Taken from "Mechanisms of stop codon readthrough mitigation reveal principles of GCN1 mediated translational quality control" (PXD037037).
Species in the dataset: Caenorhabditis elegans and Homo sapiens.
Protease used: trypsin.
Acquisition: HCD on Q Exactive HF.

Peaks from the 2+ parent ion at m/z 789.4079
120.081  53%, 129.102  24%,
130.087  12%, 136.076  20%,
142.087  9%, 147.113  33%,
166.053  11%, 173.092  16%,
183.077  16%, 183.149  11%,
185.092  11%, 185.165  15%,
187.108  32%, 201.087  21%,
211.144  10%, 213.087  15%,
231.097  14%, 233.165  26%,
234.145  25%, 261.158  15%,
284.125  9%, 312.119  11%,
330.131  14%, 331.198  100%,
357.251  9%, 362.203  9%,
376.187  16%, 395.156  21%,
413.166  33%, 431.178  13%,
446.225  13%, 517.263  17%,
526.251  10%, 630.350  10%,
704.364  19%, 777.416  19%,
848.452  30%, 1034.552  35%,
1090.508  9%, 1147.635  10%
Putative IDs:
1. EAETIK(cm)AFIADPSK (75%)
Precursor neutral mass: 1576.801 Da
Peak annotations:
120.081  53% immonium F, 129.102  24% y1-H2O,
130.087  12% y1-NH3, 136.076  20% ?,
142.087  9% ?, 147.113  33% y1,
166.053  11% ?, 173.092  16% a2,
183.077  16% b2-H2O, 183.149  11% ?,
185.092  11% internal PS, 185.165  15% ?,
187.108  32% ?, 201.087  21% b2,
211.144  10% ?, 213.087  15% internal DP,
231.097  14% internal ET, 233.165  26% internal FI-CO,
234.145  25% y2, 261.158  15% internal FI,
284.125  9% internal ADP, 312.119  11% b3-H2O,
330.131  14% b3, 331.198  100% y3,
357.251  9% ?, 362.203  9% ?,
376.187  16% ?, 395.156  21% ?,
413.166  33% b4-H2O, 431.178  13% b4,
446.225  13% y4, 517.263  17% y5,
526.251  10% b5-H2O, 630.350  10% y6,
704.364  19% ?, 777.416  19% y7,
848.452  30% y8, 1034.552  35% y9,
1090.508  9% ?, 1147.635  10% y10